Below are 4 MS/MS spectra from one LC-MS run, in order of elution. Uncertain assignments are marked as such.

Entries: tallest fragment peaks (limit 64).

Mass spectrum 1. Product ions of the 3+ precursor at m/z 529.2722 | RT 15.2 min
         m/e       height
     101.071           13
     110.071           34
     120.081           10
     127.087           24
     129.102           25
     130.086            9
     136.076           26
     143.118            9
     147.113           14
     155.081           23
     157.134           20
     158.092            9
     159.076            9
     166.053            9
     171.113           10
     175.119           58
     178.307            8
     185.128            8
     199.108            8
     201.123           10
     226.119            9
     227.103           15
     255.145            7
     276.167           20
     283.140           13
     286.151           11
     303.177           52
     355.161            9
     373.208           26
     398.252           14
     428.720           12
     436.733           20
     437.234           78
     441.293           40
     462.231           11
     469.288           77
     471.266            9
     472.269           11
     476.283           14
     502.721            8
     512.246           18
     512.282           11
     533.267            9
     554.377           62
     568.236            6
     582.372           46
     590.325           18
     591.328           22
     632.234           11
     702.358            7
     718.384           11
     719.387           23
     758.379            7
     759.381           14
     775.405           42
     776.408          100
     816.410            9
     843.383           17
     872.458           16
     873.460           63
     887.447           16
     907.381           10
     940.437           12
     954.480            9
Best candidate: RVAAALPGM[Oxidation]ESNPEK
Assignment confidence: fairly high
Modifications: oxidation on M9
Molecular formula: C66H112N20O23S
Matched intensity: 27%
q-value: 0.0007
Residues the ladder does not order: R1-A4, G8-N12, P13-E14
What each peak is: 147.113 (y1) | 373.208 (y3) | 907.381 (y8) | 502.721 (y9++) | 398.252 (b4) | 469.288 (b5) | 582.372 (b6) | 129.102 (y1-H2O) | 130.086 (y1-NH3) | 843.383 (y8-CH4SO) | 940.437 (y9-CH4SO) | 120.081 (b2-NH3++) | 441.293 (a5) | 554.377 (a6)
Probable co-eluting peptide: LAPGQNSITR (2+, m/z 528.79): 175.119 (y1) | 185.128 (b2) | 276.167 (y2) | 476.283 (y4) | 590.325 (y5) | 718.384 (y6) | 775.405 (y7) | 872.458 (y8)

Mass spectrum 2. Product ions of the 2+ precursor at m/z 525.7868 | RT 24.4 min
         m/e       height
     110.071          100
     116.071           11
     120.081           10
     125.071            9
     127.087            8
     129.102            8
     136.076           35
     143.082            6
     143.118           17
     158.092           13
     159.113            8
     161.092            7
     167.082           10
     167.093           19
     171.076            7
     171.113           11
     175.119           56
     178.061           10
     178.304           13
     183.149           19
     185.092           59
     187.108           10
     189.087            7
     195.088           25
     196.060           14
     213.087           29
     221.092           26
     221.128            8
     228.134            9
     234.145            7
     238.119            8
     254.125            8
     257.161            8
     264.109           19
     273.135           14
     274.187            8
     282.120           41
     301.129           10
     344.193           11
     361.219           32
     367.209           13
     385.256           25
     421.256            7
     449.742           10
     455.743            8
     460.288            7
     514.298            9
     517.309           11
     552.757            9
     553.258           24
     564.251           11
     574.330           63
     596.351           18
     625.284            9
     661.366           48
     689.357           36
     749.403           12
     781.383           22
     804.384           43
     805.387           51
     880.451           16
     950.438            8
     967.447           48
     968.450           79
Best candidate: STLTDSLVSK
Assignment confidence: very low
What each peak is: 234.145 (y2) | 749.403 (y7) | 189.087 (b2) | 129.102 (y1-H2O) | 171.076 (b2-H2O) | 161.092 (a2)

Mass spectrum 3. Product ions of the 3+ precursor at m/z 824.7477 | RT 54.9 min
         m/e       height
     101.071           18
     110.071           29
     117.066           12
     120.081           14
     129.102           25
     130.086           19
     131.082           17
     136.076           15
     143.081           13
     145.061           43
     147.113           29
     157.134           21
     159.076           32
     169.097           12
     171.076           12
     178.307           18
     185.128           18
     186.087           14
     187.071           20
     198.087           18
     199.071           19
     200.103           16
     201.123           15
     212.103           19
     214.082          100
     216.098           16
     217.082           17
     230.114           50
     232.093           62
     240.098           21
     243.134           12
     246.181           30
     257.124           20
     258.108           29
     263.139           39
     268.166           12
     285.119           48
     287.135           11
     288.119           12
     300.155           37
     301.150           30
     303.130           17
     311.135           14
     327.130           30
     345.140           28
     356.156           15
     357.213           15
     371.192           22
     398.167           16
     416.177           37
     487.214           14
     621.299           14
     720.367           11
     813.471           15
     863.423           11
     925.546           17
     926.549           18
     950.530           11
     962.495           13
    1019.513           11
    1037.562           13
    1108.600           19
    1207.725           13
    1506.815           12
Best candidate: SGSAADTQAIADIVASHM[Oxidation]ELLEVK
Assignment confidence: low
What each peak is: 147.113 (y1) | 246.181 (y2) | 145.061 (b2) | 232.093 (b3) | 303.130 (b4) | 129.102 (y1-H2O) | 130.086 (y1-NH3) | 357.213 (y3-H2O) | 813.471 (y7-CH4SO) | 950.530 (y8-CH4SO) | 1037.562 (y9-CH4SO) | 1108.600 (y10-CH4SO) | 1506.815 (y14-CH4SO) | 214.082 (b3-H2O) | 285.119 (b4-H2O) | 356.156 (b5-H2O) | 117.066 (a2) | 198.087 (internal GSA-H2O) | 212.103 (internal SAA-H2O) | 216.098 (internal GSA) | 230.114 (internal SAA) | 258.108 (internal AAD) | 287.135 (internal GSAA) | 288.119 (internal ADT) | 300.155 (internal IAD) | 301.150 (internal TQA) | 327.130 (internal DTQ-H2O) | 345.140 (internal DTQ) | 371.192 (internal AIAD) | 416.177 (internal ADTQ) | 101.071 (Imm-Q) | 110.071 (Imm-H)

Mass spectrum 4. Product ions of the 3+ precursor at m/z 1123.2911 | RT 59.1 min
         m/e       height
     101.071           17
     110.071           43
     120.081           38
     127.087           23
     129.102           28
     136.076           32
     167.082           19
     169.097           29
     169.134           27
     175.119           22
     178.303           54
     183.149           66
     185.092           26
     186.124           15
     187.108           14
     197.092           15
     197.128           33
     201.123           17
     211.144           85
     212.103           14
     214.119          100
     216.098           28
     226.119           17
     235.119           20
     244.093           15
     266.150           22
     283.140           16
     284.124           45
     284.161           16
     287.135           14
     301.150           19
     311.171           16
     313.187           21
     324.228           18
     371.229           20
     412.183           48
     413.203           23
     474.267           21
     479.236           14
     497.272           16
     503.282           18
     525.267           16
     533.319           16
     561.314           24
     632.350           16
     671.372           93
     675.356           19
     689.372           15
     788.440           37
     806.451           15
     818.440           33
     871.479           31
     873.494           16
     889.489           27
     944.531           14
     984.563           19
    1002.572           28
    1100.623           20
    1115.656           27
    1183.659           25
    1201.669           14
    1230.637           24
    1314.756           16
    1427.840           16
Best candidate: VNVPVIGGHAGVTIIPLISQATPSVEFPADQLK
Assignment confidence: fairly high
Modifications: none
Molecular formula: C154H251N39O45
Matched intensity: 51%
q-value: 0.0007
Residues the ladder does not order: V1-N2, P4-H9, G11-V12, P16-T22, P23-E26, P28-A29, D30-K33
What each peak is: 503.282 (y4) | 671.372 (y6) | 818.440 (y7) | 1230.637 (y11) | 214.119 (b2) | 313.187 (b3) | 873.494 (b9) | 944.531 (b10) | 1100.623 (b12) | 1201.669 (b13) | 1314.756 (b14) | 1427.840 (b15) | 129.102 (y1-H2O) | 371.229 (y3-NH3) | 197.092 (b2-NH3) | 1183.659 (b13-H2O) | 186.124 (a2) | 266.150 (internal PSV-H2O) | 283.140 (internal QAT-H2O) | 284.124 (internal PAD) | 284.161 (internal PSV) | 287.135 (internal SQA) | 301.150 (internal QAT) | 311.171 (internal NVP) | 324.228 (internal IIP) | 412.183 (internal PADQ) | 413.203 (internal PSVE) | 525.267 (internal PADQL) | 561.314 (internal PVIGGH) | 101.071 (Imm-Q) | 110.071 (Imm-H) | 120.081 (Imm-F)

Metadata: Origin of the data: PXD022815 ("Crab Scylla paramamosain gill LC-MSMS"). Sample from Scylla paramamosain. The proteins underwent trypsin digestion. The instrument was Orbitrap Fusion Lumos, and the fragmentation method was HCD.